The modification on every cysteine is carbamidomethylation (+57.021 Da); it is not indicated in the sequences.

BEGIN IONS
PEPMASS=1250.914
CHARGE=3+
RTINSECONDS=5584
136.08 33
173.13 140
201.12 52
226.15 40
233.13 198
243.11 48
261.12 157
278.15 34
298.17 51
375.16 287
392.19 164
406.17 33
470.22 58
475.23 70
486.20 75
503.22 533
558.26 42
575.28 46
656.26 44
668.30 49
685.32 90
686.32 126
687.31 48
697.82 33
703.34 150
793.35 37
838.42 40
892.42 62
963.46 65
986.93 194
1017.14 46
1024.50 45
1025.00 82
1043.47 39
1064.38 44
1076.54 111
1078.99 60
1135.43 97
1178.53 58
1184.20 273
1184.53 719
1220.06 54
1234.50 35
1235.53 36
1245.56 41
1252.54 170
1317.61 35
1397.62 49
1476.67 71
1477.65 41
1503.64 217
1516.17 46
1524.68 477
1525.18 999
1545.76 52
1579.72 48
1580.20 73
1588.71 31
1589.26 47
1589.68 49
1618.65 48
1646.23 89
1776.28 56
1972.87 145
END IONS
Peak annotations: 278.15 [y2 +MK], 656.26 [y5 +SCM], 1135.43 [y9], 1234.50 [y10 +V], 1503.64 [y13 +PTA], 1618.65 [y14 +D], 1972.87 [y17 +PKE], 986.93 [y17 2+], 1043.47 [y18 2+ +L], 1078.99 [y19 2+ +A], 1524.68 [y27 2+], 1588.71 [y28 2+ +Q], 1184.20 [y31 3+ +PYN], 201.12 [b2 +SL], 298.17 [b3 +P], 575.28 [b5 +YN], 703.34 [b6 +Q], 261.12 [y2-NH3], 1516.17 [y27-NH3 2+], 1579.72 [y28-H2O 2+], 1580.20 [y28-NH3 2+], 558.26 [b5-NH3], 685.32 [b6-H2O], 686.32 [b6-NH3], 1477.65 [b13-H2O], 173.13 [a2], 375.16 [int. PYN], 406.17 [int. YNQ], 470.22 [int. PKED], 503.22 [int. PYNQ], 136.08 [imm. Y], 1184.53 [y31 3+ isotope], 1525.18 [y27 2+ isotope]
Sequences that fit:
* SLPYNQPGTCYTLVALPKEDPTAVACTFSCMMK: 0.90
Chemical formula: C163H256N40O51S5
Intensity explained: 72%
Bond coverage: 13 of 32
Taxon: Homo sapiens
Precursor neutral mass: 3749.720 Da

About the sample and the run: organism=Homo sapiens. Recorded for this sample: extract: whole proteome; method: triplex SILAC (light/medium/heavy), basic reversed-phase fractionation, Q Exactive; silac mix: light lenalidomide 1 uM, medium lenalidomide 10 uM, heavy DMSO; fraction: 23. The sample was digested using trypsin. Fragmentation was carried out by HCD.